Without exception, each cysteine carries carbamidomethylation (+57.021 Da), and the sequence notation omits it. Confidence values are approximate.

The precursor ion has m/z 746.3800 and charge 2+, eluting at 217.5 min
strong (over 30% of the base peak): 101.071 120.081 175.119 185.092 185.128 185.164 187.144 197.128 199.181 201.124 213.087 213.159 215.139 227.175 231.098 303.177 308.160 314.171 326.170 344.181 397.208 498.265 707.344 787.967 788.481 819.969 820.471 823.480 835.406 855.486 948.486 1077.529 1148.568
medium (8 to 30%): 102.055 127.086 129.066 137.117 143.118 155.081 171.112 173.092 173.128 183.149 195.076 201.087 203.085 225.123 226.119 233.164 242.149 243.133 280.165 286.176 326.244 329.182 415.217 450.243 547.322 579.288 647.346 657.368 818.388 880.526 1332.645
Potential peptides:
  ETLAQ[Deamidated]LQQEFQR (prob. 0.99)
PTMs: deamidation on Q5
Elemental formula: C64H102N18O23
Calculated monoisotopic mass: 1490.7365 Da
Precursor mass error: +6.0 ppm
Bond coverage: 10 of 11
From protein: Prefoldin subunit 6 (PFDN6, O15212)
Position in protein: 106-117
Observed mass: 1490.745 Da
Peak identities: y1 (175.119), y2 (303.177), y3 (450.243), y4 (579.288), y5 (707.344), y6 (835.406), y7 (948.486), y8 (1077.529), y9 (1148.568), b2 (231.098), b3 (344.181), b4 (415.217), b2-H2O (213.087), b3-H2O (326.170), b4-H2O (397.208), a1 (102.055), int. TLA (286.176), int. LAQ[Deamidated] (314.171), immonium Q (101.071), immonium F (120.081)

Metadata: Sample organism: Homo sapiens. Conditions of this sample: material: formalin-fixed paraffin-embedded tumor tissue; clinical group: diffuse large B-cell lymphoma; mixed: patient tumor and super-SILAC cell line standard; extract: tryptic peptides, strong anion exchange fractionation. Proteolysis was carried out with trypsin. Fragmented using HCD.